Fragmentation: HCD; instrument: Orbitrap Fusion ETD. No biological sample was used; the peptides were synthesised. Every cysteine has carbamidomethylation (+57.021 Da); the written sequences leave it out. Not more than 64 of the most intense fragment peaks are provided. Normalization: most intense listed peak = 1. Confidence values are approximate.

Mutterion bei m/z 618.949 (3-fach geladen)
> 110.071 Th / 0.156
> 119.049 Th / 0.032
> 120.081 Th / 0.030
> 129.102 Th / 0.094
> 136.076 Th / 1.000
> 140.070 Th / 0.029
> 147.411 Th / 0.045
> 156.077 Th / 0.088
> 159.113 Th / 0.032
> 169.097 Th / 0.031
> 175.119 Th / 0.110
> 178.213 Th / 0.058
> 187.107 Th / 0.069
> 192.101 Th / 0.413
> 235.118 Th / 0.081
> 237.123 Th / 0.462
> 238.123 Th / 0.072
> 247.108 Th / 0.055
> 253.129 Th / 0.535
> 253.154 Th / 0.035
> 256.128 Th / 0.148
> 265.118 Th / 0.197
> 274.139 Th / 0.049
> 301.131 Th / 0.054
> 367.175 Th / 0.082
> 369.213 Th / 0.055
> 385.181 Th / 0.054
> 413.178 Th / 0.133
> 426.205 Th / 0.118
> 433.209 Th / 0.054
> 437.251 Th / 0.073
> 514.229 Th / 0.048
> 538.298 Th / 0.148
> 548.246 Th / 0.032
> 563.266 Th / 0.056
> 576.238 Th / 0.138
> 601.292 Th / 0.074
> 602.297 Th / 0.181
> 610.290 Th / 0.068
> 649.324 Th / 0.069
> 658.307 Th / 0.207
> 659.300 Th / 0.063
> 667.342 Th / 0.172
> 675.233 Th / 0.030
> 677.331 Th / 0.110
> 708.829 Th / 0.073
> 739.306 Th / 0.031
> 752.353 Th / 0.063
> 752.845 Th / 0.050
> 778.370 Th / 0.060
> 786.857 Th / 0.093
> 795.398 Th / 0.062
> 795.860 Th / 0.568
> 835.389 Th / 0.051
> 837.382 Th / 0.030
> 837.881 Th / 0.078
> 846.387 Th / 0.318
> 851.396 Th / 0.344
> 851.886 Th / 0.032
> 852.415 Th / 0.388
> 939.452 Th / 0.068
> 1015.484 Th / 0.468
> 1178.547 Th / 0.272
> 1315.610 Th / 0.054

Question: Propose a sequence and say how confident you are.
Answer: YTSSTHYYGQETYVR (prob. 99%)

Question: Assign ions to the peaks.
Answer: 110.071: immonium H, 136.076: immonium Y, 175.119: y_1, 237.123: a_2, 238.123: a_2 M+1, 247.108: b_2-H2O, 265.118: b_2, 301.131: internal-HY, 413.178: internal-SSTH, 437.251: y_3, 538.298: y_4, 649.324: y_5-H2O, 658.307: y_10 2+, 667.342: y_5, 708.829: y_11 2+, 752.353: y_12 2+, 752.845: y_12 2+ M+1, 778.370: y_6-NH3, 786.857: y_13-H2O 2+, 795.398: y_6, 795.860: y_13 2+, 835.389: y_7-NH3, 837.382: y_14-H2O 2+, 837.881: y_14-NH3 2+, 846.387: y_14 2+, 852.415: y_7, 1015.484: y_8, 1178.547: y_9, 1315.610: y_10

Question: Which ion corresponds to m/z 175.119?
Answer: The ion y_1 accounts for m/z 175.119: the last residue (R), charge 1+.

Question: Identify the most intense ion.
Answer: Ion: immonium Y. m/z: 136.076. Corresponds to the immonium ion of tyrosine.

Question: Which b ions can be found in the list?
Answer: b2.

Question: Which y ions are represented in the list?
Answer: y1, y3, y4, y5, y6, y7, y8, y9, y10, y11, y12, y13 and y14.